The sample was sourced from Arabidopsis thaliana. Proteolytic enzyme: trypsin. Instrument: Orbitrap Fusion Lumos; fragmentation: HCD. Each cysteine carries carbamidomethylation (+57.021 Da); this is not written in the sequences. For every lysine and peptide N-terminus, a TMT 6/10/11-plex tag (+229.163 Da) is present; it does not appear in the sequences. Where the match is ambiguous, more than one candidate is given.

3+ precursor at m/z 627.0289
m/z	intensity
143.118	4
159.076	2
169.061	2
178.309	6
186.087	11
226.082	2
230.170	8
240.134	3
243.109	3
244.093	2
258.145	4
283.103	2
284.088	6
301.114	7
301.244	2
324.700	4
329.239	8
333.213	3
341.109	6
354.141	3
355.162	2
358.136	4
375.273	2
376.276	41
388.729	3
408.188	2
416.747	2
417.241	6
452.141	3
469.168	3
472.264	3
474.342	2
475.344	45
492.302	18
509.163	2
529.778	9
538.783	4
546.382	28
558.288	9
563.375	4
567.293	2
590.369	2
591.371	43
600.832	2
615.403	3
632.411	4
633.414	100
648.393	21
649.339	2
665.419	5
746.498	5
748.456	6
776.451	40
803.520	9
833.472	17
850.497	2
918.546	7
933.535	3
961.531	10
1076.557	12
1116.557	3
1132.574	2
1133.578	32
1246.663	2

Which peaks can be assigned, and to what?
376.276 [y1 +K] | 475.344 [y2 +V] | 546.382 [y3 +A] | 633.414 [y4 +S] | 746.498 [y5 +I] | 803.520 [y6 +G] | 918.546 [y7 +D] | 329.239 [b1 +V] | 492.302 [b2 +Y] | 591.371 [b3 +V] | 648.393 [b4 +G] | 776.451 [b5 +Q] | 833.472 [b6 +G] | 961.531 [b7 +Q] | 1076.557 [b8 +D] | 1133.578 [b9 +G] | 1246.663 [b10 +I] | 615.403 [y4-H2O] | 1116.557 [b9-NH3] | 301.244 [a1] | 563.375 [a3] | 748.456 [a5] | 933.535 [a7] | 159.076 [SA internal] | 186.087 [GQ internal] | 240.134 [GIS-H2O internal] | 243.109 [GQG internal] | 244.093 [QD internal] | 258.145 [GIS internal] | 301.114 [GQD internal] | 358.136 [GQDG internal] | 230.170 [intact tag]

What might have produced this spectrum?
VYVGQGQDGISAVK
Conf.: high

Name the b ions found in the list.
b1, b2, b3, b4, b5, b6, b7, b8, b9 and b10.